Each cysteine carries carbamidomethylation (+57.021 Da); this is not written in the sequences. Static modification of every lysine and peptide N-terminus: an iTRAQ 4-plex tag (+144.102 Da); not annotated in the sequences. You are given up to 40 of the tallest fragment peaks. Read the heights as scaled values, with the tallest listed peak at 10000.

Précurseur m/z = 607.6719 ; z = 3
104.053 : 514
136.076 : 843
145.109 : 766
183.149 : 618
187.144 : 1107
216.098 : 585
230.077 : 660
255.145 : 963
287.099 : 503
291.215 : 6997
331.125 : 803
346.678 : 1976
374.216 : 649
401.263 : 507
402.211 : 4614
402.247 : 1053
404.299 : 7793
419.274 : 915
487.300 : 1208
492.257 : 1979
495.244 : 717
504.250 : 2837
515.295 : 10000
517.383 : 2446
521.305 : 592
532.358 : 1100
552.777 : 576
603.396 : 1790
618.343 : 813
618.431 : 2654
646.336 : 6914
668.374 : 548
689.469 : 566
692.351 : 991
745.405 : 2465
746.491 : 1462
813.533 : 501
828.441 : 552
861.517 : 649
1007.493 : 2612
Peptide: DAALMVTNDGATILK (almost certain, 99%)
PTMs: only the fixed ones; Elemental formula: C73[13C]6H137N19[15N]2O25S; Calculated mass: 1819.9957 Da; Precursor error: -1.0 ppm; Intensity explained: 71%; Backbone bonds with an ion: 11 of 14; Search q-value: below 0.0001; Source protein: T-complex protein 1 subunit beta (Cct2, P80314); Position in protein: 58-72; Protein's organism: Mus musculus; Order not shown by the fragments: D1-A3, T7-N8
Peak assignments:
104.053 : 514 "imm. M"
136.076 : 843 "?"
145.109 : 766 "intact tag"
183.149 : 618 "?"
187.144 : 1107 "?"
216.098 : 585 "int. TN"
230.077 : 660 "int. ND"
255.145 : 963 "?"
287.099 : 503 "int. NDG"
291.215 : 6997 "y1"
331.125 : 803 "int. TND"
346.678 : 1976 "?"
374.216 : 649 "a3"
401.263 : 507 "?"
402.211 : 4614 "b3"
402.247 : 1053 "?"
404.299 : 7793 "y2"
419.274 : 915 "?"
487.300 : 1208 "a4"
492.257 : 1979 "?"
495.244 : 717 "?"
504.250 : 2837 "?"
515.295 : 10000 "b4"
517.383 : 2446 "y3"
521.305 : 592 "?"
532.358 : 1100 "?"
552.777 : 576 "?"
603.396 : 1790 "?"
618.343 : 813 "a5"
618.431 : 2654 "y4"
646.336 : 6914 "b5"
668.374 : 548 "?"
689.469 : 566 "y5"
692.351 : 991 "?"
745.405 : 2465 "b6"
746.491 : 1462 "y6"
813.533 : 501 "?"
828.441 : 552 "b7-H2O"
861.517 : 649 "y7"
1007.493 : 2612 "?"

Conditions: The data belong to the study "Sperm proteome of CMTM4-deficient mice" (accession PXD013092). Sample species: Mus musculus. Conditions of this sample: material: sperm; itraq mix: Cmtm4 knockout and wild type. The digesting enzyme was trypsin. Mass spectrometer: Q Exactive.